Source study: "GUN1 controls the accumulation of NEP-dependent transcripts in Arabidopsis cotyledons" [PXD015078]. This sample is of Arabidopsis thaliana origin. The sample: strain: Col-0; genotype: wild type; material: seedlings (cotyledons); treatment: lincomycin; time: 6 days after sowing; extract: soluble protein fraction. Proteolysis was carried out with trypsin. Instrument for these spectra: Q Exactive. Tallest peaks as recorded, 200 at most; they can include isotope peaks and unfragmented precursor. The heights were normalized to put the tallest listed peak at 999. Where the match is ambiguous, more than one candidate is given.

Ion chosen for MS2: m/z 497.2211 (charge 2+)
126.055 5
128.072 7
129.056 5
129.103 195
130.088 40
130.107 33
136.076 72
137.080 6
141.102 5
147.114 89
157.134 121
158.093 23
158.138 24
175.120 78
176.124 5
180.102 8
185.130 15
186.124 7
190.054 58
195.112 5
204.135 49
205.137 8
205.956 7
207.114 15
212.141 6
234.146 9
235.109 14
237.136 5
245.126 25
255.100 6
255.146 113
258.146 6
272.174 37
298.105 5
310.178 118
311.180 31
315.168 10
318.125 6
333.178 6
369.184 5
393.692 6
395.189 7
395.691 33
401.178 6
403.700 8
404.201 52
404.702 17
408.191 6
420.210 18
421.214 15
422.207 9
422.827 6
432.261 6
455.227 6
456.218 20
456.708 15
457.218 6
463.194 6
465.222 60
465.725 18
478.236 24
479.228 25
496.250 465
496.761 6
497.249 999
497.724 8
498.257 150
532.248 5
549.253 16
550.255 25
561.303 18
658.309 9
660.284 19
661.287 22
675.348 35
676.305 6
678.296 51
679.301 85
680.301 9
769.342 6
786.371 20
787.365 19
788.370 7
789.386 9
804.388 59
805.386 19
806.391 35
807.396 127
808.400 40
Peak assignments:
m/z 147.114: y1
m/z 432.261: y3
m/z 561.303: y4
m/z 675.348: y5
m/z 804.388: y6
m/z 190.054: b1
m/z 129.103: y1-H2O
m/z 130.088: y1-NH3
m/z 258.146: y2-H2O
m/z 786.371: y6-H2O
m/z 393.692: y6-H2O 2+
m/z 255.100: b2-CH4SO
m/z 465.222: parent-CH4SO 2+
m/z 130.107: y1-H2O isotope
m/z 465.725: parent-CH4SO 2+ isotope
m/z 805.386: y6 isotope
Best match: [Acetyl]-M[Oxidation]ENEREK - almost certain
Modifications: acetylation on the N-terminus and oxidation on M1
Calculated mass: 992.4233 Da
Explained intensity: 17%
Cleavages seen: 5 of 6
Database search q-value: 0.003
Precursor neutral mass: 992.428 Da